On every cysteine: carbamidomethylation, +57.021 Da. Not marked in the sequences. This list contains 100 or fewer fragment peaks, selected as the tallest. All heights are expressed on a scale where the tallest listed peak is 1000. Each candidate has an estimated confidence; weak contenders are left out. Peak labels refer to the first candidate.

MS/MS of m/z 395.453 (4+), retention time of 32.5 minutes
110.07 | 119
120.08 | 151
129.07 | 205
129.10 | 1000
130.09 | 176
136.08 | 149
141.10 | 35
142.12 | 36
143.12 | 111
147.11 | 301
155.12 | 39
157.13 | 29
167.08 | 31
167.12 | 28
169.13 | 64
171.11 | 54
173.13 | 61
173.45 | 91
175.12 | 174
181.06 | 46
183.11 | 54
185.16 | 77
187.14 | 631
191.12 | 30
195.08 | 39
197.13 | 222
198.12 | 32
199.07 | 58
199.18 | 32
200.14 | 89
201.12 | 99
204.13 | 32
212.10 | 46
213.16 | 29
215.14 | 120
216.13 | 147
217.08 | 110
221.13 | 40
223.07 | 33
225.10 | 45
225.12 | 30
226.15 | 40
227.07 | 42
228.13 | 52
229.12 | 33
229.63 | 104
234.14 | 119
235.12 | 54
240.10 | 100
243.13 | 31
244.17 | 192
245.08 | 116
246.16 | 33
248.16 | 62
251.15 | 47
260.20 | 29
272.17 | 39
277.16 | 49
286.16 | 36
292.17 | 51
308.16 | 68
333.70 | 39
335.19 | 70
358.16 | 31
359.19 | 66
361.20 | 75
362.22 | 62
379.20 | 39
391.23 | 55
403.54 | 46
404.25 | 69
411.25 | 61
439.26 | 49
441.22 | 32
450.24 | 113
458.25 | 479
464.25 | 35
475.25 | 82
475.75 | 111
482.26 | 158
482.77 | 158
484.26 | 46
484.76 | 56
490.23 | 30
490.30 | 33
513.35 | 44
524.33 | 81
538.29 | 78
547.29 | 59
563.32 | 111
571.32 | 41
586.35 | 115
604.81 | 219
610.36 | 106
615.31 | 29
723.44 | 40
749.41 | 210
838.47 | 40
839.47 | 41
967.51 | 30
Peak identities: 458.25 y3 | 604.81 y9²⁺ | 749.41 y5 | 175.12 y1 | 482.77 y7²⁺ | 136.08 Imm-Y | 586.35 y4 | 229.63 y3²⁺ | 240.10 b2-H2O | 538.29 y8-H2O²⁺ | 361.20 y2 | 547.29 y8²⁺ | 439.26 y6²⁺ | 403.54 y9³⁺ | 441.22 y3-NH3 | 358.16 int(IDE)
Putative peptide: EQIDESKYKPWR (confidence 0.99)
Modifications: none; Monoisotopic mass: 1577.7838 Da; Matched intensity: 22%; Cleavages seen: 9 of 11; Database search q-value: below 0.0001; Species: Sulfurospirillum multivorans
Probably mixed in: GGLIAMTK/2 at m/z 395.73, with 147.11 y1 | 228.13 b3 | 248.16 y2 | 379.20 y3 | 450.24 y4 | 563.32 y5

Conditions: The study's record names Sulfurospirillum multivorans and Sulfurospirillum cavolei NBRC 109482. Conditions of this sample: material: cells; extract: crude extract, short SDS gel cleanup. Enzymatic digestion was performed using trypsin. How were the spectra acquired? On Orbitrap Fusion, using HCD.